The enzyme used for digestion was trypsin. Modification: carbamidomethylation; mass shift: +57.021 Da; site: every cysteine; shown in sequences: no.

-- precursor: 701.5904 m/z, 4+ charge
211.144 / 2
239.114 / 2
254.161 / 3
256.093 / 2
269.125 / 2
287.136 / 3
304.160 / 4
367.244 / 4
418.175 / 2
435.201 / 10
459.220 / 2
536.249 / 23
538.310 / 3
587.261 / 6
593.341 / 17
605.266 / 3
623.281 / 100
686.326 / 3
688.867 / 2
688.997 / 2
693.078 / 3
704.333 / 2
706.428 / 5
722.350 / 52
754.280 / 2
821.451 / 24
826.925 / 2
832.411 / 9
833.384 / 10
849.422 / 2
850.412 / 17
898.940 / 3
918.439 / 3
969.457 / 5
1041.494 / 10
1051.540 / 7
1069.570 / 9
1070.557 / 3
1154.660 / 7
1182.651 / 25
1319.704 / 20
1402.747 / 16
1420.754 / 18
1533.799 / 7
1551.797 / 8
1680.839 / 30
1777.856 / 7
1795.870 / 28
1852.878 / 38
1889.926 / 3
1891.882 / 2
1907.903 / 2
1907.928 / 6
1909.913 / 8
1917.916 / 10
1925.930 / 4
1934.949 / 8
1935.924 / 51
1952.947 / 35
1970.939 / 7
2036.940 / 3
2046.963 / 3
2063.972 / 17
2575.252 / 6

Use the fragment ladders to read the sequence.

With a charge of 4+, the precursor at m/z 701.5904 amounts to 2802.332 Da as a neutral molecule.

Here is the y series, read from the C-terminus and starting from water plus a proton (19.018):
y2 304.160: +285.142 = a gap that fits E + R, or V + W (order open)
y3 435.201: +131.041 = M
y4 536.249: +101.048 = T
y5 623.281: +87.032 = S
y6 722.350: +99.069 = V
y7 850.412: +128.062 = Q
Mass difference, last y ion to MH+: 1952.93 = a stretch of undetermined residues

Here is the b series, read from the N-terminus and starting from a proton (1.007):
b2 254.161: +253.154 = a gap that fits P + R (order open)
b3 367.244: +113.083 = L/I
b5 593.341: +226.097 = a gap that fits E + P (order open)
b6 706.428: +113.087 = L/I
b7 821.451: +115.023 = D
b9 1069.570: +248.119 = a gap that fits F + T (order open)
b10 1182.651: +113.081 = L/I
b11 1319.704: +137.053 = H
b12 1420.754: +101.050 = T
b13 1551.797: +131.043 = M
b14 1680.839: +129.042 = E
b15 1795.870: +115.031 = D
b16 1852.878: +57.008 = G

Joining the ladders at b 1852.878 and y 850.412: 101.06 = T

Sequence with mass gaps: {253.154}L{226.097}LD{248.119}LHTMEDGTQVSTM{285.142}. L stands for leucine or isoleucine, which have the same mass.

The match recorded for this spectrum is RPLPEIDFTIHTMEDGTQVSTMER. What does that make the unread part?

253.154: RP, 253.154 by calculation
226.097: PE, 226.095 by calculation
248.119: FT, 248.116 by calculation
285.142: ER, 285.144 by calculation
Peptide mass: 2802.332 Da (calculated).

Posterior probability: 99%
What each peak is:
- 304.160: y2
- 435.201: y3
- 536.249: y4
- 623.281: y5
- 722.350: y6
- 850.412: y7
- 254.161: b2
- 367.244: b3
- 593.341: b5
- 706.428: b6
- 821.451: b7
- 1069.570: b9
- 1182.651: b10
- 1319.704: b11
- 1420.754: b12
- 1551.797: b13
- 1680.839: b14
- 1795.870: b15
- 1852.878: b16
- 1041.494: b18²⁺
- 287.136: y2-NH3
- 418.175: y3-NH3
- 605.266: y5-H2O
- 704.333: y6-H2O
- 833.384: y7-NH3
- 1402.747: b12-H2O
- 1533.799: b13-H2O
- 1777.856: b15-H2O
- 918.439: b16-NH3²⁺
- 1935.924: b17-H2O
- 2063.972: b18-H2O
- 1154.660: a10
- 211.144: int. PL
- 239.114: int. HT